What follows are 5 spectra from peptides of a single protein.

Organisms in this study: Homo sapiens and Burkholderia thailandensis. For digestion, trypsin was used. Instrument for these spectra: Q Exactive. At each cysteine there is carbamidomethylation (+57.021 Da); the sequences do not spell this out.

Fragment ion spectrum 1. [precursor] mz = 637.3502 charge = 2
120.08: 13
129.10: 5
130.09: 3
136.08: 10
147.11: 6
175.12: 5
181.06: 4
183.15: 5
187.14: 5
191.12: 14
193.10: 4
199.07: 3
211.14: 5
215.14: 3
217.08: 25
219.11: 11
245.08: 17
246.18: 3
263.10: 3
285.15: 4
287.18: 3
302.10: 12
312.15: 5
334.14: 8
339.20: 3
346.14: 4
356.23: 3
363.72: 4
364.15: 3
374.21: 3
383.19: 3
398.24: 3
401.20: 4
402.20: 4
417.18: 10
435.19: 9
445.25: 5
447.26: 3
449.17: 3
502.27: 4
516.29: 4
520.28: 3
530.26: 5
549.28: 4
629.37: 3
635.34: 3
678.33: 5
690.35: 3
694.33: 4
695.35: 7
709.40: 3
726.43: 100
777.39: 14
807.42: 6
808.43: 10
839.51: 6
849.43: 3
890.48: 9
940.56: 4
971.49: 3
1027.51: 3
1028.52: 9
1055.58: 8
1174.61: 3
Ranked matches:
1. AFDTLPLAAGAAR (prob. 0.99)
Annotated peaks:
120.08: imm. F
175.12: y1
183.15: int(LP-CO)
187.14: int(TL-CO)
191.12: a2
199.07: int(DT-H2O)
211.14: int(LP)
215.14: int(TL)
217.08: int(DT)
219.11: b2
263.10: int(FD)
334.14: b3
346.14: int(FDT-H2O)
363.72: y8^2+
364.15: int(FDT)
374.21: y4
417.18: b4-H2O
435.19: b4
445.25: y5
516.29: y6
530.26: b5-H2O
629.37: y7
709.40: y8-NH3
726.43: y8
839.51: y9
940.56: y10
1055.58: y11

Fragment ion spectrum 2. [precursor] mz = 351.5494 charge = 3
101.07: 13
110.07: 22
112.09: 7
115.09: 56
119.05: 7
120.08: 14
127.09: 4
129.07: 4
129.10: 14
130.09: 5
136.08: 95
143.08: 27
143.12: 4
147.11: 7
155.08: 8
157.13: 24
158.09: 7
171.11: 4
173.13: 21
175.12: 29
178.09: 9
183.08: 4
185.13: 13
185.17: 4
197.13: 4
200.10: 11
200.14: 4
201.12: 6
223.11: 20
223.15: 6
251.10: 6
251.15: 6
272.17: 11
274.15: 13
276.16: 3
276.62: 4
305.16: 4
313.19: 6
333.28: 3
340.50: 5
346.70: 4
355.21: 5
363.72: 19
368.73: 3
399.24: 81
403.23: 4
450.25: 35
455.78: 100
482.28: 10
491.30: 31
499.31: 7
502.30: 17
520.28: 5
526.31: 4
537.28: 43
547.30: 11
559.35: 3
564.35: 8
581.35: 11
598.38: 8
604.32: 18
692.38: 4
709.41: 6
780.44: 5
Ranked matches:
1. AALAQVARPR (prob. 0.99)
Annotated peaks:
101.07: imm. Q
112.09: imm. R-NH3
115.09: a2
143.08: b2
143.12: int(VA-CO)
157.13: int(AL-CO)
158.09: y1-NH3
171.11: int(VA)
175.12: y1
185.13: int(AL)
200.10: int(AQ)
272.17: y2
313.19: int(LAQ)
355.21: y6-NH3^2+
363.72: y6^2+
399.24: y7^2+
455.78: y8^2+
482.28: y4-NH3
491.30: y9^2+
499.31: y4
581.35: y5-NH3
598.38: y5
709.41: y6-NH3
780.44: y7-NH3

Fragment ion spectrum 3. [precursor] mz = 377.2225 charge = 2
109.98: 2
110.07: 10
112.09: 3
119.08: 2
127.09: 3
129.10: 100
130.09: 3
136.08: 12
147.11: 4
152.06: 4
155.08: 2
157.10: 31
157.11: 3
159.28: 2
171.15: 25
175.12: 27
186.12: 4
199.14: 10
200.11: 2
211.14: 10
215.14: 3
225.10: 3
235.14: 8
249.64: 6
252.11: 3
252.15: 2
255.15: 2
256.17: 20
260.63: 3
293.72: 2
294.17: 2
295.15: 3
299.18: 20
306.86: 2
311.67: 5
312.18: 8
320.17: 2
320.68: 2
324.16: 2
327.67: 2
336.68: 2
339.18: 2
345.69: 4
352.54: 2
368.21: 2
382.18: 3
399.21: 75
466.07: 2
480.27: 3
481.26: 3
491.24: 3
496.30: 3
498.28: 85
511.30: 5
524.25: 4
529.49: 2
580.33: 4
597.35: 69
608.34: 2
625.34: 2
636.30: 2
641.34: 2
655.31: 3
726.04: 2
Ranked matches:
1. GVVVSHR (prob. 0.99)
Annotated peaks:
110.07: imm. H
112.09: imm. R-NH3
129.10: a2
157.10: b2
157.11: y1-H2O
171.15: int(VV-CO)
175.12: y1
199.14: int(VV)
225.10: int(SH)
249.64: y4^2+
256.17: b3
294.17: y2-H2O
295.15: y2-NH3
299.18: y5^2+
312.18: y2
368.21: p-H2O^2+
382.18: y3-NH3
399.21: y3
480.27: y4-H2O
481.26: y4-NH3
498.28: y4
580.33: y5-NH3
597.35: y5

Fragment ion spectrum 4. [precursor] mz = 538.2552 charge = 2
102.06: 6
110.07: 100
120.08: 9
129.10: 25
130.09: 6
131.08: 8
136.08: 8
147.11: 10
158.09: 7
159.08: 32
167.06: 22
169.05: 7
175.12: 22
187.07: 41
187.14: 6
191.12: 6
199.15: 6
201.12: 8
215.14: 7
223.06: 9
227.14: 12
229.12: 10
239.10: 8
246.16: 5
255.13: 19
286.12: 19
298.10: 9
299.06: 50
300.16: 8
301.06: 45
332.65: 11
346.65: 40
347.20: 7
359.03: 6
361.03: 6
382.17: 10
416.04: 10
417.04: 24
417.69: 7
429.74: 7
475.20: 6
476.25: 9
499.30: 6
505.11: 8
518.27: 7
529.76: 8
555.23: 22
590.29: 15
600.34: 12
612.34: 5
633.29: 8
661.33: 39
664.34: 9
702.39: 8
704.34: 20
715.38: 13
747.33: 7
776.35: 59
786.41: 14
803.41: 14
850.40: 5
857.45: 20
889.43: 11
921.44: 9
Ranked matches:
1. DALDANETAR (prob. 0.99)
Annotated peaks:
102.06: imm. E
158.09: y1-NH3
159.08: a2
175.12: y1
187.07: b2
246.16: y2
300.16: b3
347.20: y3
476.25: y4
590.29: y5
661.33: y6
776.35: y7

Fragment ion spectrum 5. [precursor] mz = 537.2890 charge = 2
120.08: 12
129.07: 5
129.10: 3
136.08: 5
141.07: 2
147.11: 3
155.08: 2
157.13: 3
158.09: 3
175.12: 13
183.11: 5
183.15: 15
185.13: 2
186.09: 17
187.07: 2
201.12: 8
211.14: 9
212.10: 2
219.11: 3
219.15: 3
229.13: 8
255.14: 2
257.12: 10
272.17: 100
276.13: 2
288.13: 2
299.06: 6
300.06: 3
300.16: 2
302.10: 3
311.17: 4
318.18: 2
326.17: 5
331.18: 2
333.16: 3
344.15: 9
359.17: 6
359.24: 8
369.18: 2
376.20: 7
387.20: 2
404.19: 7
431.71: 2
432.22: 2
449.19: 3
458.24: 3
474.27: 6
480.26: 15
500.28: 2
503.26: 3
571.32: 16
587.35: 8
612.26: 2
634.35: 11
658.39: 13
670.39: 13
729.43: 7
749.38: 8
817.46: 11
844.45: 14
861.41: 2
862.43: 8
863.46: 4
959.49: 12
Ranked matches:
1. AGGAFVALDPR (prob. 0.99)
Annotated peaks:
120.08: imm. F
129.07: b2
157.13: int(AL-CO)
158.09: a3
175.12: y1
185.13: int(AL)
186.09: b3
219.11: int(AF)
229.13: a4
255.14: y2-NH3
257.12: b4
272.17: y2
276.13: int(GAF)
300.16: int(ALD)
318.18: int(AFV)
326.17: int(LDP)
333.16: int(GGAF)
376.20: a5
387.20: y3
404.19: b5
500.28: y4
503.26: b6
571.32: y5
670.39: y6
817.46: y7

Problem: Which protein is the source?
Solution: D-alanine--poly(Phosphoribitol) ligase, subunit 1 (dltA, A0AAW9CVL2, Burkholderia thailandensis).